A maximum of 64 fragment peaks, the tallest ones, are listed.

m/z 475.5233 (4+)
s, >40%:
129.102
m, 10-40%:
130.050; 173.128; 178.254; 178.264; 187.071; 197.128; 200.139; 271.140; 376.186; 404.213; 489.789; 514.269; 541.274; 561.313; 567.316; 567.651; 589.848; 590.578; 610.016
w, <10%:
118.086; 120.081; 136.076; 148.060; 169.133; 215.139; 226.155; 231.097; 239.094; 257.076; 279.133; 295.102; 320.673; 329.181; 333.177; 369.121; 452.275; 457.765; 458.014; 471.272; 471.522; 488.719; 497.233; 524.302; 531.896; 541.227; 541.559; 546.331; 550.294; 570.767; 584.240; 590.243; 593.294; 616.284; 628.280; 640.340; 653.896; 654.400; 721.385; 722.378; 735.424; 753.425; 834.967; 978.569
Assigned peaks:
136.076  Imm-Y
187.071  y(2)-H2O
200.139  b(2)
271.140  y(5)++
320.673  y(6)++
329.181  b(3)
333.177  y(3)
404.213  y(4)
457.765  y(16)++++
458.014  y(16)++++ M+1
489.789  y(9)++
524.302  y(14)+++
541.274  y(5)
546.331  y(10)++
567.316  y(15)+++
567.651  y(15)+++ M+1
589.848  y(11)++
593.294  b(5)
610.016  y(16)+++
640.340  y(6)
653.896  y(12)++
654.400  y(12)++ M+1
721.385  b(6)
735.424  y(13)++
753.425  y(7)
978.569  y(9)
Match: AKETYKSLPKLVHAKEG - 99%
PTMs: none | Calculated monoisotopic mass: 1898.0625 Da | Precursor error: +0.8 ppm | Bond coverage: 13 of 16 | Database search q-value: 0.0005 | Measured neutral mass: 1898.064 Da | Order not shown by the fragments: P9-K10, K15-G17

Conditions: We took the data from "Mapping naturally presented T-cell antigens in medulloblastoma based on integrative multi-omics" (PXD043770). The analysed material came from Homo sapiens. Sample details: material: brain tumor tissue; clinical group: medulloblastoma; extract: HLA class II immunoprecipitation (Tü39 and L243). These are peptides measured without any protease digest. MS2 spectra: HCD, acquired on Orbitrap Fusion Lumos.